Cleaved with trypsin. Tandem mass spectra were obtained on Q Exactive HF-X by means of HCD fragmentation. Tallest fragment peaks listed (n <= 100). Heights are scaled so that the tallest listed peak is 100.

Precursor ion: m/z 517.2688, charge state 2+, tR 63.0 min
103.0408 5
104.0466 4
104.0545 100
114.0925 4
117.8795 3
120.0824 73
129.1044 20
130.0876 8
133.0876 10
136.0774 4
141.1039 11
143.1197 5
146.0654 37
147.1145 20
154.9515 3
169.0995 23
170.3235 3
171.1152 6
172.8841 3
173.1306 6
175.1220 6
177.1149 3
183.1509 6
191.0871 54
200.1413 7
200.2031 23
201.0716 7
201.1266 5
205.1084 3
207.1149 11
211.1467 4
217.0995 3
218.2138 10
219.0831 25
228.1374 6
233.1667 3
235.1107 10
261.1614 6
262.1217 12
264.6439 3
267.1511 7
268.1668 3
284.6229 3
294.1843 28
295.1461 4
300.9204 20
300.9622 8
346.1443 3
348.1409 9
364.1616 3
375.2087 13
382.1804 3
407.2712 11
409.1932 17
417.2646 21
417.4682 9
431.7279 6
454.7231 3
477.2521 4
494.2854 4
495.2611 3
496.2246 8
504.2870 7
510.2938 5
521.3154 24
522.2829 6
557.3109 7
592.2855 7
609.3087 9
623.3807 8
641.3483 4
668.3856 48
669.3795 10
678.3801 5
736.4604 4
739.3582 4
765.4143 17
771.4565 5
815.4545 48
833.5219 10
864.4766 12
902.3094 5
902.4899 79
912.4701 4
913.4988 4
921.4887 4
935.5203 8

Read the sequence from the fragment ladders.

The neutral mass calculated from the precursor m/z 517.2688 and charge 2+ is 1032.523 Da.

y ladder as read from the C-terminus, with water plus a proton (19.018) as the base:
y1 147.1145: +128.0967 = K
y2 294.1843: +147.0698 = F
y3 407.2712: +113.0869 = L/I
y4 521.3154: +114.0442 = N
y5 668.3856: +147.0702 = F
y6 815.4545: +147.0689 = F
y7 902.4899: +87.0354 = S
From the last y ion to the whole peptide (MH+): 131.04 = M

The matching peptide is MSFFNLFK; 1032.510 Da is its calculated mass. The mass differences alone cannot distinguish L from I.

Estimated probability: 99%
Explained peaks: M immonium (104.0545) | F immonium (120.0824) | y1-H2O (129.1044) | y1-NH3 (130.0876) | y1 (147.1145) | a2 (191.0871) | internal NL-CO (200.1413) | b2-H2O (201.0716) | internal SF-CO (207.1149) | internal SF-H2O (217.0995) | b2 (219.0831) | internal NL (228.1374) | internal SF (235.1107) | y4²⁺ (261.1614) | internal FN (262.1217) | internal FF-CO (267.1511) | y2 (294.1843) | internal FF (295.1461) | b3-H2O (348.1409) | internal FNL (375.2087) | internal SFF (382.1804) | y3 (407.2712) | internal FFN (409.1932) | internal SFFN (496.2246) | y4-NH3 (504.2870) | y4 (521.3154) | y5 (668.3856) | y6 (815.4545) | y7 (902.4899)